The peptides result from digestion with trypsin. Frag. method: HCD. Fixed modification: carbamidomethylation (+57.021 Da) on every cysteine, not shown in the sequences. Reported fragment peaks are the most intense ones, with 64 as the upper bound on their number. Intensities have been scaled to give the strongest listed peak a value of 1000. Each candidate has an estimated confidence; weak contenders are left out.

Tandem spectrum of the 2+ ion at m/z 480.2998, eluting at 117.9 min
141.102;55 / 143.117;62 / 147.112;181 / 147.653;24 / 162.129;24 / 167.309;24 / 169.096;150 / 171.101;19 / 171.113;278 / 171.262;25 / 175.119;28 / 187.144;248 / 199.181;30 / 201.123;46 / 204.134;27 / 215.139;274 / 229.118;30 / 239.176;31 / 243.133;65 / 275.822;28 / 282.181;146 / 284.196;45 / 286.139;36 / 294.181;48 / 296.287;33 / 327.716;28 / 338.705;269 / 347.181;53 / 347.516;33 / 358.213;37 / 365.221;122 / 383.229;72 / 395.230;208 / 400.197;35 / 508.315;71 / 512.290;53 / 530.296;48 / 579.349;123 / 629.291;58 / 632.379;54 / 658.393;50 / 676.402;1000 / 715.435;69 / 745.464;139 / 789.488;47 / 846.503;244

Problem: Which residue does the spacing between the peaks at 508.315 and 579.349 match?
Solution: The separation is 71.034, consistent with alanine (A) at residue mass 71.037.

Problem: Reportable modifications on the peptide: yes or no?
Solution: Modifications to report: none.

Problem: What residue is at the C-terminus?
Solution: K (lysine).

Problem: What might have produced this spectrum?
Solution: IGLPALTFK
Reliability: secure, 99%

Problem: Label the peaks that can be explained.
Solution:
141.102 internal PA-28
143.117 a2
147.112 y1
169.096 internal PA
171.113 b2
187.144 internal LT-28
215.139 internal LT
282.181 internal LPA
284.196 b3
294.181 y2
338.705 y6^2+
383.229 internal PALT
395.230 y3
508.315 y4
530.296 internal PALTF
579.349 y5
658.393 y6-18
676.402 y6
789.488 y7
846.503 y8

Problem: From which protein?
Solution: FecR protein domain-containing protein (Bd3392, Q6MHZ2, Bdellovibrio bacteriovorus), residues 346 to 354.

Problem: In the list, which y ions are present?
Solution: y1, y2, y3, y4, y5, y6, y7 and y8.

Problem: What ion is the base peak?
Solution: The signal at m/z 676.402 is annotated y6: the last 6 residues (PALTFK), charge 1+.

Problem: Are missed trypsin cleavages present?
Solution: No site was missed.